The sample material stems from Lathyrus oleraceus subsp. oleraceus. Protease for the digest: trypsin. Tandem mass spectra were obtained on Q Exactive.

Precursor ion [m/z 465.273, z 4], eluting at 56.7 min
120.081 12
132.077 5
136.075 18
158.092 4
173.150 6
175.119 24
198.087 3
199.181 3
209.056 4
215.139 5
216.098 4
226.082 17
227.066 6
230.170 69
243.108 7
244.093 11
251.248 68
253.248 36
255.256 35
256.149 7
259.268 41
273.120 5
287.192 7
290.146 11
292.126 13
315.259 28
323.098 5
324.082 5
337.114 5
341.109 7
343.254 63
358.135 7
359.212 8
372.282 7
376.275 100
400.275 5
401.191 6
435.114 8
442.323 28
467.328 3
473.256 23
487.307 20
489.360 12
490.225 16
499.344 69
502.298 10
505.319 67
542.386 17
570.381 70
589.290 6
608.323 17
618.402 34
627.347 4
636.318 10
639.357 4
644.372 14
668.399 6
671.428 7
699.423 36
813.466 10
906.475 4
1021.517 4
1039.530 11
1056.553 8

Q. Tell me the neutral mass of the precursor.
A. (m/z − 1.00728) × 4 = 1857.063 Da.

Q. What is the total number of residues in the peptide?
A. 13 residues.

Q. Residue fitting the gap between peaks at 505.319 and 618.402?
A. Difference 113.083, in line with leucine or isoleucine (L/I) (residue mass 113.084).

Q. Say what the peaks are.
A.
* 376.275 = y1
* 505.319 = y2
* 618.402 = y3
* 343.254 = b1
* 442.323 = b2
* 499.344 = b3
* 570.381 = b4
* 699.423 = b5
* 813.466 = b6
* 1056.553 = b8
* 487.307 = y2-H2O
* 1039.530 = b8-NH3
* 315.259 = a1
* 542.386 = a4
* 671.428 = a5
* 216.098 = int EN-CO
* 226.082 = int EN-H2O
* 243.108 = int NQ
* 244.093 = int EN
* 358.135 = int NQD
* 230.170 = cleaved tag

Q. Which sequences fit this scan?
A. [TMT6plex]-IVGAENQDAILEK[TMT6plex] (very high, 99%)